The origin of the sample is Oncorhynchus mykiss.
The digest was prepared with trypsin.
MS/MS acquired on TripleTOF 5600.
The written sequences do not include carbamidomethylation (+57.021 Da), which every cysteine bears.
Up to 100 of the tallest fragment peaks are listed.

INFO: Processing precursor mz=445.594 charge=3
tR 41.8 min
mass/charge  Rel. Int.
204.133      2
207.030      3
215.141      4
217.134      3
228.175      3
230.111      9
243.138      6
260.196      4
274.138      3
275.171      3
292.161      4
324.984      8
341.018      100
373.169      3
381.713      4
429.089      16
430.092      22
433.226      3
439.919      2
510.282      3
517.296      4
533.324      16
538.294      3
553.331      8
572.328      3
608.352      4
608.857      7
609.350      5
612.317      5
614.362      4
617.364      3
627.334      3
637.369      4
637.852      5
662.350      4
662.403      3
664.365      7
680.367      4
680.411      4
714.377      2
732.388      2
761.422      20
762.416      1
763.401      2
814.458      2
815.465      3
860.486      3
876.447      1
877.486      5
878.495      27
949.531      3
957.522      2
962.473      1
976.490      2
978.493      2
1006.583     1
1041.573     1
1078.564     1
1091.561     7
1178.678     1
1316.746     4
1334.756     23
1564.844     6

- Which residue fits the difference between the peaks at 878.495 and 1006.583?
  Delta = 128.088; match: lysine (K) (residue mass 128.095).

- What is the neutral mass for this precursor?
  1333.760 Da, from (m/z − 1.00728) × 3.

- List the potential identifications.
  TQVKPTFSSVIK (99%)

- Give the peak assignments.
  215.141 -> y4-NH3++ | 230.111 -> b2 | 260.196 -> y2 | 274.138 -> int(SSV) | 439.919 -> precursor-NH3+++ | 533.324 -> y5 | 538.294 -> b10++ | 553.331 -> y10++ | 608.352 -> y11-H2O++ | 608.857 -> y11-NH3++ | 617.364 -> y11++ | 637.369 -> b6-H2O | 680.411 -> y6 | 860.486 -> y8-H2O | 878.495 -> y8 | 1006.583 -> y9 | 1334.756 -> precursor